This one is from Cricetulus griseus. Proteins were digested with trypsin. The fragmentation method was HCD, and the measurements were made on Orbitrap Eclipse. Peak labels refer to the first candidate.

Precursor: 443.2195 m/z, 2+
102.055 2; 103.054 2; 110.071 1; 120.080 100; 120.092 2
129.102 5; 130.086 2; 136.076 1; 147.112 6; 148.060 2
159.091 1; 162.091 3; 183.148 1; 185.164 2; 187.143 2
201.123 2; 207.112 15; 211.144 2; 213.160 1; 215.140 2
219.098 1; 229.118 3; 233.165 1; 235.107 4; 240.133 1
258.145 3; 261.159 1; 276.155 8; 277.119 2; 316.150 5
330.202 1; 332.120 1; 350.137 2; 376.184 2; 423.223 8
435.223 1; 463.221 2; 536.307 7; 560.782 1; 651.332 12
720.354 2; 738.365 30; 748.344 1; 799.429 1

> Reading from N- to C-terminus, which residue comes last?
Lysine (K).

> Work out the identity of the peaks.
147.11 -> y1 +K; 276.16 -> y2 +E; 423.22 -> y3 +F; 536.31 -> y4 +L; 651.33 -> y5 +D; 738.37 -> y6 +S; 235.11 -> b2 +FS; 350.14 -> b3 +D; 463.22 -> b4 +L; 129.10 -> y1-H2O; 130.09 -> y1-NH3; 258.15 -> y2-H2O; 720.35 -> y6-H2O; 332.12 -> b3-H2O; 207.11 -> a2; 435.22 -> a4; 201.12 -> int(DL-CO); 229.12 -> int(DL); 233.17 -> int(LF-CO); 261.16 -> int(LF); 277.12 -> int(FE); 316.15 -> int(SDL); 376.18 -> int(DLF); 102.06 -> immonium E; 120.08 -> immonium F

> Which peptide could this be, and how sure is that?
#1 FSDLFEK	99%

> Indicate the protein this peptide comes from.
Programmed cell death 6-interacting protein (Pdcd6ip, A0A9J7FXQ8), residues 356 to 362; number of other genes with the same peptide: 1.

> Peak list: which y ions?
y1, y2, y3, y4, y5 and y6.